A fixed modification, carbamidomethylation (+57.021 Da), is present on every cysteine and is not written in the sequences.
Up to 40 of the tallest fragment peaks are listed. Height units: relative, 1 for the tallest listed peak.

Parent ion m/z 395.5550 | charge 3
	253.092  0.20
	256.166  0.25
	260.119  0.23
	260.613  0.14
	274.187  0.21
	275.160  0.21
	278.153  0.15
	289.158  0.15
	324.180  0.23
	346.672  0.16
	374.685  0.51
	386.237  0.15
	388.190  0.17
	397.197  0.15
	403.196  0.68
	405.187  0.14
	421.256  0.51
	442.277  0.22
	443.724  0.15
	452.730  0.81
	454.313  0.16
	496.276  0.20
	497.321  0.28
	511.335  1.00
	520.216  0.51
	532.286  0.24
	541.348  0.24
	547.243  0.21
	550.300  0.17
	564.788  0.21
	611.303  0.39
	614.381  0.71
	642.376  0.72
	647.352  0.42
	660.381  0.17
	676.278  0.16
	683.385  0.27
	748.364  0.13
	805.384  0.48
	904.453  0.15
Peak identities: 497.321 = y4; 683.385 = y6; 403.196 = b4; 278.153 = a3
Rank 1: TFGPVGEPPRK (prob. 90%)
Modified residues: none; Mass error: +6.9 ppm; Bonds covered: 3 of 10; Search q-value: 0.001; Protein match: Ribosome maturation factor RimP (rimP, Q1DAM9); Residues: 111-121; Measured neutral mass: 1183.643 Da

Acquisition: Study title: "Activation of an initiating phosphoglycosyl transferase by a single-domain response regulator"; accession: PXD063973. The origin of the sample is Myxococcus xanthus DK 1622. Sample conditions: strain: DK1622 background; material: cells. Proteins were subjected to digestion with trypsin. Measured on Orbitrap Exploris 480 (HCD).